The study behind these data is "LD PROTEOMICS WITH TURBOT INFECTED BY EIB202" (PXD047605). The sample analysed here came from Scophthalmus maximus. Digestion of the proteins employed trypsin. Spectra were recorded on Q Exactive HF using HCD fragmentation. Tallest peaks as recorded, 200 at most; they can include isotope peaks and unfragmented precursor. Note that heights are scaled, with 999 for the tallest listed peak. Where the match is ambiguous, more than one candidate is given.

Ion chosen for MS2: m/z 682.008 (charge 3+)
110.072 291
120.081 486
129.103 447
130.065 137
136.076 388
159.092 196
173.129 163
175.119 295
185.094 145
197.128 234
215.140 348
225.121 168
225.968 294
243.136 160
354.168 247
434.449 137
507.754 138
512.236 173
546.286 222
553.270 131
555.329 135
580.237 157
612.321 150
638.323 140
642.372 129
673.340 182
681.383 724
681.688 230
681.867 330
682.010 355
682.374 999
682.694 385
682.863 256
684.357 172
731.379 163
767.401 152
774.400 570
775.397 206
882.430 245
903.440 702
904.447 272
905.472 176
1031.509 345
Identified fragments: 175.119 y1+ | 215.140 a2+ | 225.121 b2-H2O+ | 243.136 b2+ | 354.168 b3-H2O+ | 546.286 y4+ | 553.270 b5-H2O+ | 682.010 p+++ | 684.357 b6+ | 774.400 y6+ | 775.397 y6+ isotope | 882.430 b8-H2O+ | 903.440 y7+ | 904.447 y7+ isotope | 1031.509 y8+
Best hit: ELEAQISELQEDLELER
Confidence: about even
Not ruled out: ELEAQLSELQEDLELER (about even)